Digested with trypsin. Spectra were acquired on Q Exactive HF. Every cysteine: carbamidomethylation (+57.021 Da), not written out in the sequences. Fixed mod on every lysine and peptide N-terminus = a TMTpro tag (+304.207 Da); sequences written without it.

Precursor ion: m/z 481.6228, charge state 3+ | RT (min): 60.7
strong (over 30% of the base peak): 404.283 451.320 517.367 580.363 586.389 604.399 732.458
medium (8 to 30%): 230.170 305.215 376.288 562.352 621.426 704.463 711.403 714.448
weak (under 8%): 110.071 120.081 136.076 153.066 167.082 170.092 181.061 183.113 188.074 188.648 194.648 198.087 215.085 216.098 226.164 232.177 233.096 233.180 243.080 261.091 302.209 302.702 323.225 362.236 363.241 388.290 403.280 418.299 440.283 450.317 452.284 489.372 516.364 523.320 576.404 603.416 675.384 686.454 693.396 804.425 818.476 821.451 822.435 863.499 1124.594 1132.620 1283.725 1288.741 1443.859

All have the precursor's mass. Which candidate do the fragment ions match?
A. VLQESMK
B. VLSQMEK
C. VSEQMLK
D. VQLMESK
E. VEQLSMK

Candidate B, VLSQMEK. Tally of matched b and y ions: 4 for A, 9 for B, 3 for C, 3 for D and 3 for E.

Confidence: 99%
Peak assignments: 198.087 [int(SQ-H2O)], 216.098 [int(SQ)], 226.164 [y1++], 233.096 [int(ME-CO)], 243.080 [int(ME-H2O)], 261.091 [int(ME)], 305.215 [tag ion], 376.288 [a1], 404.283 [b1], 451.320 [y1], 489.372 [a2], 517.367 [b2], 562.352 [y2-H2O], 576.404 [a3], 580.363 [y2], 586.389 [b3-H2O], 604.399 [b3], 693.396 [y3-H2O], 704.463 [a4], 711.403 [y3], 714.448 [b4-H2O], 732.458 [b4], 821.451 [y4-H2O], 822.435 [y4-NH3], 863.499 [b5]